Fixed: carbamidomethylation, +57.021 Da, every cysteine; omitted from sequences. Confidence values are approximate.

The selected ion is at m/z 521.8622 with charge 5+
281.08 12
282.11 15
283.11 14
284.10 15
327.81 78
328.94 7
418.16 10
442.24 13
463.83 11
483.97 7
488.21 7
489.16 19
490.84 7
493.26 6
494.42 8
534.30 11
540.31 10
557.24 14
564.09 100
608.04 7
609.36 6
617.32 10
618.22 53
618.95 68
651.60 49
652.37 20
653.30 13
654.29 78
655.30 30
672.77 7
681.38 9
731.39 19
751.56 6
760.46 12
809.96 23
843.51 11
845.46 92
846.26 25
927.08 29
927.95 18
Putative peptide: K(+8.01)THIQDNHDGTYTVAYVPDVTGR(+10.01)
Est. probability: 90%
Chemical formula: C100[13C]12H171N27[15N]6O38; Mass error: +2.3 ppm; Intensity explained: 59%; Bond coverage: 9 of 22; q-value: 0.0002; Protein: Filamin-A (FLNA, P21333); Taxon: Homo sapiens; Measured neutral mass: 2604.275 Da; Order not fixed by the main ion series: K1-I4, Q5-D6, N7-T13, V20-R23
Fragment assignments: 564.09 is b15^3 | 845.46 is b7 or b15^2 | 327.81 is y6^2 | 654.29 is y6 | 651.60 is b17^3 | 655.30 is y6 M+1 | 927.08 is b16^2 | 809.96 is b14^2 | 731.39 is b6 | 557.24 is y5 | 442.24 is y4 | 760.46 is b13^2 | 494.42 is y9^2 | 488.21 is b4 | 751.56 is b13-18^2

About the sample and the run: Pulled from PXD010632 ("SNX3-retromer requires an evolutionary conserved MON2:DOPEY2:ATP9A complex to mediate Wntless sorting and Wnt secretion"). The sample was sourced from Homo sapiens. Sample conditions: strain: RPE-1; material: cell lysate; extract: GFP nanotrap immunoprecipitation; silac channels: GFP (light), GFP-SNX3 (medium), GFP-SNX12 (heavy). Enzyme used for proteolysis: trypsin. The peptide ions were fragmented by CID; the mass spectrometer was LTQ Orbitrap Velos. Fragment m/z values are accurate only to about 0.5.